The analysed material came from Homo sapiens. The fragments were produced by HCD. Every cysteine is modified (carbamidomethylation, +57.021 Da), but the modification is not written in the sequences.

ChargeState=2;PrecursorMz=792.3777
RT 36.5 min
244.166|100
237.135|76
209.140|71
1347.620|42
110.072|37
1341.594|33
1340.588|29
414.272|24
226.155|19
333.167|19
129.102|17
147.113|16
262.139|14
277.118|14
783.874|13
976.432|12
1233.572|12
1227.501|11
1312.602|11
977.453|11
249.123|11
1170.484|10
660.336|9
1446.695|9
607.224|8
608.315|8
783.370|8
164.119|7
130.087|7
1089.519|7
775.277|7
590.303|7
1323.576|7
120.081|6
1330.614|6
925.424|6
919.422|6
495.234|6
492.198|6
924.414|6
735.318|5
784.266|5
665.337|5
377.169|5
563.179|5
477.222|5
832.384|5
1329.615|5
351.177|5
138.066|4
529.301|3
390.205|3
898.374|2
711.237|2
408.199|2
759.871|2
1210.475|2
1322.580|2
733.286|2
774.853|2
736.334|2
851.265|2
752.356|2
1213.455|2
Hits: {"HVNGSLGSGDMDGLPK": "99%"}
Calculated monoisotopic mass: 1582.7410 Da
Precursor mass error: -0.1 ppm
Matched intensity: 84%
Bond coverage: 14 of 15
From protein: Single-stranded DNA-binding protein 4 (SSBP4, Q9BWG4)
Position in protein: 325-340
Taxon: Homo sapiens
Precursor neutral mass: 1582.741 Da
Residues the ladder does not order: G9-D10
Fragment matches: 110.072 imm. H, 129.102 y1-H2O, 130.087 y1-NH3, 147.113 y1, 209.140 a2, 226.155 y2-H2O, 237.135 b2, 244.166 y2, 333.167 b3-H2O, 351.177 b3, 408.199 b4, 414.272 y4, 477.222 b5-H2O, 495.234 b5, 529.301 y5, 590.303 b6-H2O, 608.315 b6, 660.336 y6, 665.337 b7, 752.356 b8, 783.370 prec-H2O²⁺, 783.874 prec-NH3²⁺, 832.384 y8, 919.422 y9, 924.414 b10, 925.424 b10 isotope, 976.432 y10, 1089.519 y11, 1170.484 b12, 1210.475 b13-NH3, 1227.501 b13, 1233.572 y13, 1312.602 a14, 1322.580 b14-H2O, 1323.576 b14-NH3, 1329.615 y14-H2O, 1330.614 y14-NH3, 1340.588 b14, 1341.594 b14 isotope, 1347.620 y14, 1446.695 y15